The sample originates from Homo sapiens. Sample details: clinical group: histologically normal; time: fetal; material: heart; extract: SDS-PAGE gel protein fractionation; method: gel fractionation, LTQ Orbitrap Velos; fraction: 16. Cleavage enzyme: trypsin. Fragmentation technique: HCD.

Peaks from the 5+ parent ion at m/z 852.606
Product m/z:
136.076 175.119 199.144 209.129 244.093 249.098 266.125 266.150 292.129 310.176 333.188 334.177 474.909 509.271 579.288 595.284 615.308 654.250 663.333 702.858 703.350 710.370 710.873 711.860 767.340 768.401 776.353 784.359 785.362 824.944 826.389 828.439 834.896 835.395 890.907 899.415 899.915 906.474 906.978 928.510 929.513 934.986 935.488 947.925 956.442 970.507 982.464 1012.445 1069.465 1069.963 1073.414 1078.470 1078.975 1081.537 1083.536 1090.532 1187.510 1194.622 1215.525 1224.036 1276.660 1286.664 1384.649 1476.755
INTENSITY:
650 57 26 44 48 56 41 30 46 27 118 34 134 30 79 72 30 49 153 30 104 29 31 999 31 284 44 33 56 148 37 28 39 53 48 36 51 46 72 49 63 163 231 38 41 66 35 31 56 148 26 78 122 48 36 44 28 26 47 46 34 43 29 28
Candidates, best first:
1. QHEEFIWLHDSFVENEDYAGYIIPPAPPRPDFDASR picked at isotope +1 (confidence 90%)
Modified residues: none
Monoisotopic mass: 4256.9868 Da
Explained intensity: 87%
Source protein: Sorting nexin-6 (SNX6, Q9UNH7)
Location: 69-104
Observed mass: 4257.994 Da (M+1 peak)
Identified fragments: 136.076 immonium Y | 175.119 y1+ | 244.093 internal EN | 249.098 b2-NH3+ | 266.125 b2+ | 266.150 internal PPA | 292.129 internal YAG | 333.188 y3+ | 334.177 internal SFV | 474.909 y13+++ | 579.288 y10++ | 595.284 y5+ | 654.250 b5-NH3+ | 663.333 y12++ | 702.858 y13-H2O++ | 703.350 y13-NH3++ | 711.860 y13++ | 767.340 b6-NH3+ | 768.401 y14++ | 776.353 b12-H2O++ | 784.359 b6+ | 785.362 b12++ | 824.944 y15++ | 834.896 b13++ | 835.395 b13++ iso1 | 890.907 b14-NH3++ | 899.415 b14++ | 899.915 b14++ iso1 | 906.474 y16++ | 906.978 y16++ iso1 | 934.986 y17++ | 935.488 y17++ iso1 | 947.925 b15-NH3++ | 956.442 b15++ | 970.507 y18++ | 1012.445 b16-NH3++ | 1069.465 b17-H2O++ | 1069.963 b17-NH3++ | 1078.470 b17++ | 1078.975 b17++ iso1 | 1083.536 b8+ | 1215.525 b20-NH3++ | 1224.036 b20++